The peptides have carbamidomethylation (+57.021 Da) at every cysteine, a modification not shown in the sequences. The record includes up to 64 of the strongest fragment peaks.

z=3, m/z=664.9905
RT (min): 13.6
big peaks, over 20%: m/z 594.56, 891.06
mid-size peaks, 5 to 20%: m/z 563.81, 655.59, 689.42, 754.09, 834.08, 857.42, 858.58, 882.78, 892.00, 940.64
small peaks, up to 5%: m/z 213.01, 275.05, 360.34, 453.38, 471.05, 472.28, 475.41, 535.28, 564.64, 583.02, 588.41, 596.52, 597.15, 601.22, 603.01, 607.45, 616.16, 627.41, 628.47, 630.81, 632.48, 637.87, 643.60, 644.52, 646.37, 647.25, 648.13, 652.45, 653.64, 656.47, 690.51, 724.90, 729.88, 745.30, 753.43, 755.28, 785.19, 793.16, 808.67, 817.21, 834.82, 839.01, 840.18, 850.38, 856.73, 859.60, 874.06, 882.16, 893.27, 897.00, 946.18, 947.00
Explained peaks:
594.56	y16+++
632.48	y12++
689.42	y7+
690.51	y7+ iso1
754.09	y14++
834.08	y15++
891.06	y16++
940.64	y17++
Call: LVNCENANM(+15.99)NKTIDAAAK
Probability: 99%
Other contenders: none
Mods: oxidation on M9 | Formula: C80H137N25O30S2 | Calculated mass: 1991.9405 Da | Source protein: Probable cell division protein WhiA (whiA, A0A2T5IMF3) | Residues: 222-239 | Residues whose order the peaks leave open: E5-N6, A7-K11, T12-K18

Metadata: Sample: Trichococcus patagoniensis. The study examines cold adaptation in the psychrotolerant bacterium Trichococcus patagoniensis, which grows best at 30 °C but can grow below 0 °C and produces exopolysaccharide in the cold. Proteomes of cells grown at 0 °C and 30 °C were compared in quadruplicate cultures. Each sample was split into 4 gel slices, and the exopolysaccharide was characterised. Experimental condition: strain: DSM 18806T; material: cells; treatment: growth at 0 °C; extract: French press lysate, in-gel tryptic digest; fraction: gel slice c. The peptides result from digestion with trypsin. Mass spectrometer: LTQ Orbitrap. Fragmentation method: CID. Fragment m/z values are accurate only to about 0.5.